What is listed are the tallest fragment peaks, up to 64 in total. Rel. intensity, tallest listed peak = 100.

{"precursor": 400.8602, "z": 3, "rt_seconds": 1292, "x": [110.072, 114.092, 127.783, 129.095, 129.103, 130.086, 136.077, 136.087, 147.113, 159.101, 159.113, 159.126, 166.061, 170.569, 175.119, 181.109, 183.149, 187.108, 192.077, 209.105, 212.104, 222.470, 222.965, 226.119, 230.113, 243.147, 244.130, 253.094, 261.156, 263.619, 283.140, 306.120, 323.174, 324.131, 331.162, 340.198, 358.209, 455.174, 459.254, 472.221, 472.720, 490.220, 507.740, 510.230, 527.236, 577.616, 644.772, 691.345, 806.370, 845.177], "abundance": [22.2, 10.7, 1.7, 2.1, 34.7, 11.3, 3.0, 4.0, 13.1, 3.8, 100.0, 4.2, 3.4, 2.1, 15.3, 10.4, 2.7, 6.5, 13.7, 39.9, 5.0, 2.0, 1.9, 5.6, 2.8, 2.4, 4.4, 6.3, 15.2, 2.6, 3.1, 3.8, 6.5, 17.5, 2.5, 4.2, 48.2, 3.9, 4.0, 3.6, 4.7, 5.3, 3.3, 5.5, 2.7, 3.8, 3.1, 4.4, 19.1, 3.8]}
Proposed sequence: SVAHN(deam)MTTPNK
Estimated confidence: very strong
Mods: deamidation on N5
Elemental formula: C49H81N15O18S
Monoisotopic mass: 1199.5605 Da
Mass error: -1.4 ppm
Intensity explained: 76%
Cleavages seen: 8 of 10
Taxon: Homo sapiens
Order taken from the database: S1-V2, M6-T7
Peak assignments: 159.113 a2, 358.209 y3, 209.105 int. AH, 129.103 y1-H2O, 110.072 immonium H, 806.370 y7, 324.131 int. AHN(deam), 261.156 y2, 147.113 y1, 130.086 y1-NH3, 181.109 int. AH-CO, 187.108 b2, 253.094 int. HN(deam), 510.230 b5, 212.104 int. PN, 691.345 y6, 244.130 y2-NH3, 340.198 y3-H2O, 459.254 y4, 455.174 int. AHN(deam)M, 472.221 y8++, 507.740 y9++, 243.147 y2-H2O

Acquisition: Sample from Homo sapiens. Enzyme: trypsin. The fragmentation method was HCD.